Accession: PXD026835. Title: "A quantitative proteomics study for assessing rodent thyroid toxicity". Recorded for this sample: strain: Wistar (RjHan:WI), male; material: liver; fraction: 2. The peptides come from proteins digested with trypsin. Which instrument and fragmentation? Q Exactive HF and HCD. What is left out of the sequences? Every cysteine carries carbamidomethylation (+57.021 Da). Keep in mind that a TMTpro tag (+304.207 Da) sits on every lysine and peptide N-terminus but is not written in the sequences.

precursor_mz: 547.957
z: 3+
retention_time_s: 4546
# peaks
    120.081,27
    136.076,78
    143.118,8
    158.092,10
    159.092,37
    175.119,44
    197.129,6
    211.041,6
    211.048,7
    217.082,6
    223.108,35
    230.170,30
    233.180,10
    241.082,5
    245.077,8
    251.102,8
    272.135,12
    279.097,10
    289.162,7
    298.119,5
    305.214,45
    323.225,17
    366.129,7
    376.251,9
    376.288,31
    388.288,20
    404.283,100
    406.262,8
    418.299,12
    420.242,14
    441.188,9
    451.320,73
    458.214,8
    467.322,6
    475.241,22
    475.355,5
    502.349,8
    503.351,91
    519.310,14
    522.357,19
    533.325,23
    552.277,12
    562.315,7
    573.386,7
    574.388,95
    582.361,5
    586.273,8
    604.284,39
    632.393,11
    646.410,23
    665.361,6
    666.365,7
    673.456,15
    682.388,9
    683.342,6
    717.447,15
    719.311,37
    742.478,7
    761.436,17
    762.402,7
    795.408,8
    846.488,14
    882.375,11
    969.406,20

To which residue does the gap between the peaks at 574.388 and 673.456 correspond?
Observed difference: 99.068. Matching residue: valine (V). Residue mass: 99.068.

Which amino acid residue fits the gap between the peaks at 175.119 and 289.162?
The residue mass of asparagine (N) is 114.043, which matches the gap of 114.043.

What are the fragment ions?
136.076 (imm. Y), 158.092 (y1-NH3), 159.092 (imm. W), 175.119 (y1), 217.082 (internal-DE-CO), 223.108 (internal-SY-CO), 245.077 (internal-DE), 251.102 (internal-SY), 272.135 (y2-NH3), 279.097 (internal-YD), 289.162 (y2), 305.214 (whole tag), 366.129 (internal-SYD), 376.288 (a1), 404.283 (b1), 458.214 (y3-NH3), 475.241 (y3), 475.355 (a2), 503.351 (b2), 574.388 (b3), 586.273 (y4-H2O), 604.284 (y4), 673.456 (b4), 719.311 (y5), 742.478 (b5-H2O), 882.375 (y6), 969.406 (y7)

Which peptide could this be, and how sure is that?
1. VVAVSYDEWNR (99%)

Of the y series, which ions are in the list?
y1, y2, y3, y4, y5, y6 and y7.

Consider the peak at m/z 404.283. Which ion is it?
mz=404.283; ion=b1; description=the first residue (V), charge 1+

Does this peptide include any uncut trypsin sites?
None.

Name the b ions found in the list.
b1, b2, b3 and b4.